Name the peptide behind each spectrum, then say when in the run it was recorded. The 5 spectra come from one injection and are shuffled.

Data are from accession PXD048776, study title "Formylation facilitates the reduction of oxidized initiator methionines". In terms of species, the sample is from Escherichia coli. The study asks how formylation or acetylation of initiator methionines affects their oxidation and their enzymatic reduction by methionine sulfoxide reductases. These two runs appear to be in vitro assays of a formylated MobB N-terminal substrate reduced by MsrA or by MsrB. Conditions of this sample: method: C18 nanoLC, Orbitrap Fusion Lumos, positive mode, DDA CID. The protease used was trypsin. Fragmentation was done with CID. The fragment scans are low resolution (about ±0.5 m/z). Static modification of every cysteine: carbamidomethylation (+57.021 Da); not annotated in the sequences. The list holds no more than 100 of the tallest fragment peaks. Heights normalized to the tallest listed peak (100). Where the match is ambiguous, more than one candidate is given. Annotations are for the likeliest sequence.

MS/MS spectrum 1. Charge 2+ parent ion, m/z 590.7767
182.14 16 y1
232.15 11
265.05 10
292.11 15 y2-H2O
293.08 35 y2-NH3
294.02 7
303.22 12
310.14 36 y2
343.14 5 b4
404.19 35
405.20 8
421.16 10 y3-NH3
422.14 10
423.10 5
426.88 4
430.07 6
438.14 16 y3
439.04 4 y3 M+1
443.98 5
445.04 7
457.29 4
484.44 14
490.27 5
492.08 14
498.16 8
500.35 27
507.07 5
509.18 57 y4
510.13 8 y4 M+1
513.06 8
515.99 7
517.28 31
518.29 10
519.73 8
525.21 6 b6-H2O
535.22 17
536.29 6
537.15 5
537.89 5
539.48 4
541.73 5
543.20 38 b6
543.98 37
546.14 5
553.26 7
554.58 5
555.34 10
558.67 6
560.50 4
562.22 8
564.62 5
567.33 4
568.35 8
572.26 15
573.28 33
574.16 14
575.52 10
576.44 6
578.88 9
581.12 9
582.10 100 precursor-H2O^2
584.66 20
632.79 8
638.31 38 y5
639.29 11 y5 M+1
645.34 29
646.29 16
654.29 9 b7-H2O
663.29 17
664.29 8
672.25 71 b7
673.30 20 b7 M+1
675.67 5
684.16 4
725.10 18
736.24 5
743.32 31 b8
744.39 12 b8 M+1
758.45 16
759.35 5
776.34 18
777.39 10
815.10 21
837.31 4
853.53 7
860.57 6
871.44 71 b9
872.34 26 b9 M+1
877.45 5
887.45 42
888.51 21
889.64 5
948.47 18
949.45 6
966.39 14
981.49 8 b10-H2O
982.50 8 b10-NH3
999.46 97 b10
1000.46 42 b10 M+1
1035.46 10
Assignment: AVGDSLEAQQY, 99%
Recorded at 48.0 min

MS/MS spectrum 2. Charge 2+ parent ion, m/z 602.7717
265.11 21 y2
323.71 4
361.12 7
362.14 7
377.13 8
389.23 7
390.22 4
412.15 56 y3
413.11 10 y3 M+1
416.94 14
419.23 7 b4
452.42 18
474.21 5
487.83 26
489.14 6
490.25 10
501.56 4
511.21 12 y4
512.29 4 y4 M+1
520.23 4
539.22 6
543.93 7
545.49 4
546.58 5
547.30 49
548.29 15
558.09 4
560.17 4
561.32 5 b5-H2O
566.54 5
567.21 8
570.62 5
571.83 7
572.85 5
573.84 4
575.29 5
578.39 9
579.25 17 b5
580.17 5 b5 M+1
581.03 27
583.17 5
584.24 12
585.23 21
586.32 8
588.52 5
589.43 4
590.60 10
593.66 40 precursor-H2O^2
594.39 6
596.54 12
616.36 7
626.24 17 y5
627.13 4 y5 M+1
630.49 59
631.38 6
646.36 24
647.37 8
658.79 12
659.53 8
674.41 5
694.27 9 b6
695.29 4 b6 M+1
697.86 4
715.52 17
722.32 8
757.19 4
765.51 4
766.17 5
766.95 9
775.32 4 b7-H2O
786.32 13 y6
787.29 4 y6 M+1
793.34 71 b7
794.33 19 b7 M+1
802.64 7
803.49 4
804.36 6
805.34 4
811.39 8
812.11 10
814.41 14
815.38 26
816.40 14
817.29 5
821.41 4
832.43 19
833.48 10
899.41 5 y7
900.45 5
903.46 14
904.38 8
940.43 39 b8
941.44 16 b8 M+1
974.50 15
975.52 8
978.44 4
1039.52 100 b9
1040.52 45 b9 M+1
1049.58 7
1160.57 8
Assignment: YAALCDVFVM[+15.9949], 99%
Recorded at 85.9 min

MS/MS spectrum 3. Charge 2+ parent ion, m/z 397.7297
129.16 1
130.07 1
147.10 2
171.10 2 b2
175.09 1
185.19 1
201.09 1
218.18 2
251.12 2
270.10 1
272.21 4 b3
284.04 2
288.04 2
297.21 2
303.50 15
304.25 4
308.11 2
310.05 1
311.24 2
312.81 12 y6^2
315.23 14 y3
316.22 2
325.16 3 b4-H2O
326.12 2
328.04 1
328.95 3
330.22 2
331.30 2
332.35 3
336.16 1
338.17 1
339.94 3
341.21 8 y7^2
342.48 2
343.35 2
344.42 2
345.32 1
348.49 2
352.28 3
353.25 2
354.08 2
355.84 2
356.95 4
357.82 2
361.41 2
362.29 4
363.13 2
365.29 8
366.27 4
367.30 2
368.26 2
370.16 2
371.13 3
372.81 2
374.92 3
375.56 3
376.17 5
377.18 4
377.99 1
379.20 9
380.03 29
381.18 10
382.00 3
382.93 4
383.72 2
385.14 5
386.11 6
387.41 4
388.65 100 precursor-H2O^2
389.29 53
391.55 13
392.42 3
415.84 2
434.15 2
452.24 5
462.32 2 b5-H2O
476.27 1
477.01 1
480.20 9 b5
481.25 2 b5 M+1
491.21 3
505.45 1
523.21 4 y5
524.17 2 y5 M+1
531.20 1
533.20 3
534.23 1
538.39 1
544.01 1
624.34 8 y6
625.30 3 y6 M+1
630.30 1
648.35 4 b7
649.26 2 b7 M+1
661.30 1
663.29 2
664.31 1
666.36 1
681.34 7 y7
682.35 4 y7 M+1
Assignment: LGTAHPAK, 99%
Recorded at 15.7 min

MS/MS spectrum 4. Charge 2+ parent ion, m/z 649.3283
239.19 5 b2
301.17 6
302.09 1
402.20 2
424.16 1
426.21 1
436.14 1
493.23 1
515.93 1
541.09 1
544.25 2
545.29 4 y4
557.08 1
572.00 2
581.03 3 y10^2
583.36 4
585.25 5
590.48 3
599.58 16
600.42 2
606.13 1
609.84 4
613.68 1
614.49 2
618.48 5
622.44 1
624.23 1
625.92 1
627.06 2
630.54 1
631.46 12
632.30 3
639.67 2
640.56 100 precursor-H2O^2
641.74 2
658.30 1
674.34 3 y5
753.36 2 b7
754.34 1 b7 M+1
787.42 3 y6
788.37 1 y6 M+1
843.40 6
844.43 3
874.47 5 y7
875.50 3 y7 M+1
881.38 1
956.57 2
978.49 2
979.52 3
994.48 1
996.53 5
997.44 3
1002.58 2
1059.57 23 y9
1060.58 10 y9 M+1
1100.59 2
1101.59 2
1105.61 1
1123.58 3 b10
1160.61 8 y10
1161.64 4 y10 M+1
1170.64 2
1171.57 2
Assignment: HTGQSLEQIER, 99%
Recorded at 27.9 min

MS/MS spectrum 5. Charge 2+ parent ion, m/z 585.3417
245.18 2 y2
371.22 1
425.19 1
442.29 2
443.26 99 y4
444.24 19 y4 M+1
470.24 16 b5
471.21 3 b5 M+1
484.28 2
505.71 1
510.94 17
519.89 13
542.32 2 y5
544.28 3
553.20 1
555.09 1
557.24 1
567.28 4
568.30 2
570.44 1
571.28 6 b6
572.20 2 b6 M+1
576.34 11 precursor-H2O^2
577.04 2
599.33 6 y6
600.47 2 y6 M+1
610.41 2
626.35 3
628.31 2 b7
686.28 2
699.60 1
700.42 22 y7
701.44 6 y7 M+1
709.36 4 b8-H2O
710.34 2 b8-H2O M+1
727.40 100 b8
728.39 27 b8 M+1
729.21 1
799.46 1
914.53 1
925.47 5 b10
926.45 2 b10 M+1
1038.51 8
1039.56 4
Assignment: LAADVTGVPTLL, 99%
Recorded at 91.8 min